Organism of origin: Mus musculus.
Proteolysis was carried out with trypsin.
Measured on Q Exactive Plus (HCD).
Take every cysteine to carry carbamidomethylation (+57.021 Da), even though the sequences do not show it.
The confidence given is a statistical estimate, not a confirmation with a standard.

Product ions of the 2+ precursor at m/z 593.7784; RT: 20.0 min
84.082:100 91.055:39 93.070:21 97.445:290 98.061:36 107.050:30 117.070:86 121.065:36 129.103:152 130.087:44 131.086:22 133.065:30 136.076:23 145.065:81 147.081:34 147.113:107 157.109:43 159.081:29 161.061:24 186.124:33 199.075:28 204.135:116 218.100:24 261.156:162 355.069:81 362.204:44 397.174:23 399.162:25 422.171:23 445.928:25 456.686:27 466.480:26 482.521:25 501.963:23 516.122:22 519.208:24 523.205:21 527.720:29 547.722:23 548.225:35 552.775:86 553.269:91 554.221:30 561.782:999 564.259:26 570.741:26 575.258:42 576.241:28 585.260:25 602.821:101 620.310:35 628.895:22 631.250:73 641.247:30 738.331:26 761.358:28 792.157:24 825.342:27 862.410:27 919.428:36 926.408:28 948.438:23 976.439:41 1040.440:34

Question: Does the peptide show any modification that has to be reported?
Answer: Yes, the peptide carries oxidation on M5.

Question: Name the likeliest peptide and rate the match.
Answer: RPSSM(+15.99)YSTGGK
Probability: 99%
Also possible: nothing close

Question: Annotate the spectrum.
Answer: imm(K-NH3) = 84.082 | y1-H2O = 129.103 | y1-NH3 = 130.087 | imm(Y) = 136.076 | y1 = 147.113 | y2-H2O = 186.124 | y2 = 204.135 | y3 = 261.156 | y4 = 362.204 | precursor-CH4SO++ = 561.782 | b5 = 575.258 | precursor-NH3++ = 585.260 | b6 = 738.331 | b7-CH4SO = 761.358 | b7 = 825.342 | b8-CH4SO = 862.410 | b9-CH4SO = 919.428 | b8 = 926.408 | b10 = 1040.440